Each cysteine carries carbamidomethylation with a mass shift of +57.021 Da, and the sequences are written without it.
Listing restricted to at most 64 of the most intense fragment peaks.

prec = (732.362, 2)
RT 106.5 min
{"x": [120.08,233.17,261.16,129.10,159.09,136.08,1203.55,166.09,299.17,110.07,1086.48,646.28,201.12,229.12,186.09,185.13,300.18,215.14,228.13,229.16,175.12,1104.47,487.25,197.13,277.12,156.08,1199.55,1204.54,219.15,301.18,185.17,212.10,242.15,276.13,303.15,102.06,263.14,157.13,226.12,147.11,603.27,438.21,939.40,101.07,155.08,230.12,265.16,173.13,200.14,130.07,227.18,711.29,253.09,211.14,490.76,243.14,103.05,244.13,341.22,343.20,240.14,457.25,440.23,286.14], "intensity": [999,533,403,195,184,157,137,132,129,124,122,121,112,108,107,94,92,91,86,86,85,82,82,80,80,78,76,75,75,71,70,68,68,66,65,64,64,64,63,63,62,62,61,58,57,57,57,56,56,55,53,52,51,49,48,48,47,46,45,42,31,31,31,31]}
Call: IFVEESIHDEFV, 0.65 / other, 0.35
Observed mass: 1462.709 Da
Fragment matches: immonium F 120.08, a_2 233.17, b_2 261.16, y_10 1203.55, immonium H 110.07, y_9-H2O 1086.48, y_5 646.28, y_9 1104.47, b_10 1199.55, immonium E 102.06, y_2 265.16

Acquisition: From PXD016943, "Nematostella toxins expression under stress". Taxon: Nematostella vectensis. Three female polyps per tube frozen in liquid nitrogen, lysed in 8 M urea/400 mM ammonium bicarbonate, centrifuged, BCA assay; 10 µg protein analysed by LC-MS/MS on Q Exactive Plus, label-free quantification, technical triplicates. The protein sample was treated with trypsin for digestion. The experiment used HCD for fragmentation.